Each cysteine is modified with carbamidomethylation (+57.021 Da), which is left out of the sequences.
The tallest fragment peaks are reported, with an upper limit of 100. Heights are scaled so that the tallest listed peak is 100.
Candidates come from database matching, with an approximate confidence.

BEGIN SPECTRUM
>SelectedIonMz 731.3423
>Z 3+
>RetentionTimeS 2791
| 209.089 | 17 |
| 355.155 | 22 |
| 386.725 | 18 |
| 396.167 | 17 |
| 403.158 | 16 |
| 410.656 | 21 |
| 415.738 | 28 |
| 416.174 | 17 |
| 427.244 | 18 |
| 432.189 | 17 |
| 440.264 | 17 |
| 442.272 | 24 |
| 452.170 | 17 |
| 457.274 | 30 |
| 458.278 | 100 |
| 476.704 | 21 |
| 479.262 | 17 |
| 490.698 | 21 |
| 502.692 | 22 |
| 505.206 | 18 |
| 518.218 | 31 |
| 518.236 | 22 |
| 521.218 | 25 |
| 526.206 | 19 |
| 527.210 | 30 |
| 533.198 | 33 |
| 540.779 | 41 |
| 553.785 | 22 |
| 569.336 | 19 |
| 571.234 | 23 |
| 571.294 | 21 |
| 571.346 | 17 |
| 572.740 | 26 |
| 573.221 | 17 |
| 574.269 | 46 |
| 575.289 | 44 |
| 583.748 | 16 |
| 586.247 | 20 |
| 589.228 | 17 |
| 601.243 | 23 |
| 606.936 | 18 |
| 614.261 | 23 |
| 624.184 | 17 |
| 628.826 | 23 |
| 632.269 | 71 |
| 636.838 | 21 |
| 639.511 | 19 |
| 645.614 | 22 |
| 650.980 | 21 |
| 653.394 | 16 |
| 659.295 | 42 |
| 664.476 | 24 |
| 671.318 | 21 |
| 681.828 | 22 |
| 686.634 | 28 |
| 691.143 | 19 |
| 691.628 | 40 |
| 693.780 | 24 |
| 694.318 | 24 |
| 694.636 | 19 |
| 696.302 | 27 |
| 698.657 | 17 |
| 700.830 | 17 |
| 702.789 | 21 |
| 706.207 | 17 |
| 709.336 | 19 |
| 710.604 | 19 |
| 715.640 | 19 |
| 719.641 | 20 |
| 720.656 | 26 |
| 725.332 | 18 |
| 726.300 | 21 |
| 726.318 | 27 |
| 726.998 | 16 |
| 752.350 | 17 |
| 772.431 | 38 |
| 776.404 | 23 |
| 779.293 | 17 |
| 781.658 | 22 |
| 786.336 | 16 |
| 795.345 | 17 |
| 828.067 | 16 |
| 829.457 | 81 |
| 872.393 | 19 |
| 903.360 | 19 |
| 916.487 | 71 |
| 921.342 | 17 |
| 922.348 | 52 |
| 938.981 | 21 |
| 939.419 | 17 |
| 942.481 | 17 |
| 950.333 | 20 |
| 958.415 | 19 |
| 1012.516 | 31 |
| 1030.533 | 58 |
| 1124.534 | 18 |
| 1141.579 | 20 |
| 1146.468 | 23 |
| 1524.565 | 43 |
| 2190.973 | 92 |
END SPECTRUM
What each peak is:
m/z 457.274: y(4)
m/z 772.431: y(7) +PAF
m/z 386.725: y(7)++
m/z 829.457: y(8) +G
m/z 916.487: y(9) +S
m/z 1030.533: y(10) +N
m/z 533.198: b(4)
m/z 632.269: b(5) +V
m/z 921.342: b(7) +CE
m/z 1012.516: y(10)-H2O
m/z 1141.579: y(11)-NH3
m/z 571.294: y(11)-NH3++
m/z 355.155: b(3)-H2O
m/z 614.261: b(5)-H2O
m/z 452.170: b(7)-H2O++
m/z 572.740: b(9)-H2O++
m/z 786.336: b(14)-NH3++
m/z 505.206: a(4)
m/z 725.332: p-H2O+++
Interpretation: EKDCVCELQNSGPAFPVNK 90%
Mods: only the fixed ones
Precursor mass error: +0.6 ppm
Intensity explained: 24%
Bond coverage: 8 of 18
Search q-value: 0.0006

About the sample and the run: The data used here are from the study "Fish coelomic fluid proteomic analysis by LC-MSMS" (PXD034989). The sample was digested using trypsin. What were the spectra measured on? timsTOF Pro.